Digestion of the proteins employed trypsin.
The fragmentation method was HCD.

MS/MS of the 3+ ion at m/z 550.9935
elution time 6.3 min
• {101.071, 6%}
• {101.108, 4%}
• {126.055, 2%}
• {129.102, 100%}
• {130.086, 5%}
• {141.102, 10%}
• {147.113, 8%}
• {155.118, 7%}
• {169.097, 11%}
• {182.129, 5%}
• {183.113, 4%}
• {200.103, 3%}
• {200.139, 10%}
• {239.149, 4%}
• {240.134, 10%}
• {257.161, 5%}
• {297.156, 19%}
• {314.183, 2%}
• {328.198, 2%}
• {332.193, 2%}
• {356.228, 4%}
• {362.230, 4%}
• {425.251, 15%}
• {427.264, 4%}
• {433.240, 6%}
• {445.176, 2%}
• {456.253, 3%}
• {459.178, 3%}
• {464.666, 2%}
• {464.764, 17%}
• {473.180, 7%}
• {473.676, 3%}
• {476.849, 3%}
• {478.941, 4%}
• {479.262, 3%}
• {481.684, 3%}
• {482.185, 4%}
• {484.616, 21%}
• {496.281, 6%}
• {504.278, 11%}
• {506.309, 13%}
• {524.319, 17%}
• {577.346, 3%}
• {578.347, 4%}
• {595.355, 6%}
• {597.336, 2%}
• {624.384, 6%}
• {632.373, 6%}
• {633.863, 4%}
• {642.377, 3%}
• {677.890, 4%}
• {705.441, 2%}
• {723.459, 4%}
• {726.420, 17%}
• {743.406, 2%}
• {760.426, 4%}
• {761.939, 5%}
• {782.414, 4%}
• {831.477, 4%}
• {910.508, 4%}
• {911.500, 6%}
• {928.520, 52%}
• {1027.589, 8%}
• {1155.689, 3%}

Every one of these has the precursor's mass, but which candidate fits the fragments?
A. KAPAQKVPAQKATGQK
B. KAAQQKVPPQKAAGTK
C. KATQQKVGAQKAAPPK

Answer: A, KAPAQKVPAQKATGQK.

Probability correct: 99%
Peak annotations:
147.11	y1 +K
332.19	y3 +GQ
433.24	y4 +T
504.28	y5 +A
632.37	y6 +K
760.43	y7 +Q
831.48	y8 +A
928.52	y9 +P
464.76	y9++
1027.59	y10 +V
1155.69	y11 +K
578.35	y11++
642.38	y12++ +Q
677.89	y13++ +A
726.42	y14++ +P
484.62	y14+++
761.94	y15++ +A
200.14	b2 +KA
624.38	b6
723.46	b7 +V
362.23	b7++
129.10	y1-H2O
130.09	y1-NH3
257.16	y2-H2O
314.18	y3-H2O
743.41	y7-NH3
910.51	y9-H2O
911.50	y9-NH3
456.25	y9-NH3++
633.86	y12-NH3++
182.13	b2-H2O
183.11	b2-NH3
479.26	b5-NH3
240.13	b5-NH3++
705.44	b7-H2O
101.11	a1
141.10	int(AP-CO)
169.10	int(AP)
200.10	int(AQ)
297.16	int(PAQ)
328.20	int(AQK)
356.23	int(QKV)
425.25	int(PAQK)
427.26	int(AQKV)
524.32	int(PAQKV)
597.34	int(PAQKAT)
101.07	Q immonium